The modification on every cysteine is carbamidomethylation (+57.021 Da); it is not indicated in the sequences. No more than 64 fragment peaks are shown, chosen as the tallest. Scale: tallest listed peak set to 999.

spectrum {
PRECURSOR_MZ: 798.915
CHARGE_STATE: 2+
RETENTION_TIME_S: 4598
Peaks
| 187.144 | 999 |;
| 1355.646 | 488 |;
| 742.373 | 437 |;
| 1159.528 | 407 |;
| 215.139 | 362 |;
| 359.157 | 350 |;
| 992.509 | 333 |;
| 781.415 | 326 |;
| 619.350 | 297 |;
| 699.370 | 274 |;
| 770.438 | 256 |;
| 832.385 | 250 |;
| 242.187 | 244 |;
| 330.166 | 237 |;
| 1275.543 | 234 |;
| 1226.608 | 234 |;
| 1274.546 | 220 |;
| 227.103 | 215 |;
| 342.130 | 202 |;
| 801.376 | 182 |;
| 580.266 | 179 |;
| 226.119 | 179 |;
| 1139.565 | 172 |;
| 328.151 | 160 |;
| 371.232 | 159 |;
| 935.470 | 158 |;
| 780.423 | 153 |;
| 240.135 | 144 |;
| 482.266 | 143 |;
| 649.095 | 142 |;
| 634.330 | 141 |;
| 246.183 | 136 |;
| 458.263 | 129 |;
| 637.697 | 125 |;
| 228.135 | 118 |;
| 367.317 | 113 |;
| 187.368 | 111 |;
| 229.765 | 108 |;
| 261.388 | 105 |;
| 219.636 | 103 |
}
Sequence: IKESFGGSATPEFVK
Match confidence: 99%
Molecular formula: C73H113N17O23; Monoisotopic mass: 1595.8195 Da; Intensity explained: 32%; Bond coverage: 8 of 14; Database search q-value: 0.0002; Precursor neutral mass: 1595.815 Da
Fragment annotation: 242.187 = b2; 246.183 = y2; 328.151 = internal TPE; 371.232 = b3; 458.263 = b4; 619.350 = y5; 742.373 = y14++; 935.470 = y9; 992.509 = y10; 1139.565 = y11; 1226.608 = y12; 1355.646 = y13

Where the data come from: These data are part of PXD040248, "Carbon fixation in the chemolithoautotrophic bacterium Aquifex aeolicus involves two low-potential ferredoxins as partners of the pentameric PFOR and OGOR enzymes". The sample comes from Aquifex aeolicus. Recorded for this sample: strain: VF5; material: cells; medium: SME mineral medium with H2/CO2 and thiosulfate; time: late exponential phase; extract: soluble fraction. Proteolysis: trypsin. Mass spectrometer Q Exactive, fragmentation HCD.